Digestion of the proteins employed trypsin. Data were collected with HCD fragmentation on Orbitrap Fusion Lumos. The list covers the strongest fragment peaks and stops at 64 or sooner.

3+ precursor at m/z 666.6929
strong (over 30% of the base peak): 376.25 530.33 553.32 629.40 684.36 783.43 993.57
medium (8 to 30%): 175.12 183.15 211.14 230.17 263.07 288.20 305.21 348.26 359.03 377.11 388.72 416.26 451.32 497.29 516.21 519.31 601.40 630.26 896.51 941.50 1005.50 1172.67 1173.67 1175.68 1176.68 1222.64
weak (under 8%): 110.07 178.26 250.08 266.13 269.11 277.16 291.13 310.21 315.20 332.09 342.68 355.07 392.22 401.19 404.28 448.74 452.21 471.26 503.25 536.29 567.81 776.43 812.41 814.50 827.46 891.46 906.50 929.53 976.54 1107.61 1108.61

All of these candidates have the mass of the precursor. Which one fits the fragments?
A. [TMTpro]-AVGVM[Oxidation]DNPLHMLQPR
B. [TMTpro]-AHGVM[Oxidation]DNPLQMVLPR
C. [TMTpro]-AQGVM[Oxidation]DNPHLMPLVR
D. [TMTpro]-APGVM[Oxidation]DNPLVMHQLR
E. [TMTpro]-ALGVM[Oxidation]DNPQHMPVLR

D ([TMTpro]-APGVM[Oxidation]DNPLVMHQLR). Compare the matched b and y ions: 2 for A, 2 for B, 2 for C, 20 for D and 3 for E.

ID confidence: 0.99
Annotated peaks: y1 +R at 175.12, y2 +L at 288.20, y3 +Q at 416.26, y4 +H at 553.32, y4++ at 277.16, y5 +M at 684.36, y5++ at 342.68, y6 +V at 783.43, y6++ at 392.22, y7 +L at 896.51, y8 +P at 993.57, y8++ at 497.29, y9 +N at 1107.61, y10 +D at 1222.64, b1 +[TMTpro]-A at 376.25, b3 +PG at 530.33, b4 +V at 629.40, b5 +M[Oxidation] at 776.43, b6 +D at 891.46, b7 +N at 1005.50, y4-NH3 at 536.29, y8-NH3 at 976.54, b6-CH4SO at 827.46, b7-CH4SO at 941.50, a1 at 348.26, a4 at 601.40, int. PL-CO at 183.15, int. PL at 211.14, int. M[Oxidation]D at 263.07, int. HQ at 266.13, int. MH at 269.11, int. PLV at 310.21, int. M[Oxidation]DN at 377.11, int. PGVM[Oxidation] at 401.19, int. PGVM[Oxidation]D at 516.21, int. PGVM[Oxidation]DN at 630.26, immonium H at 110.07, whole tag at 305.21, y9 isotope at 1108.61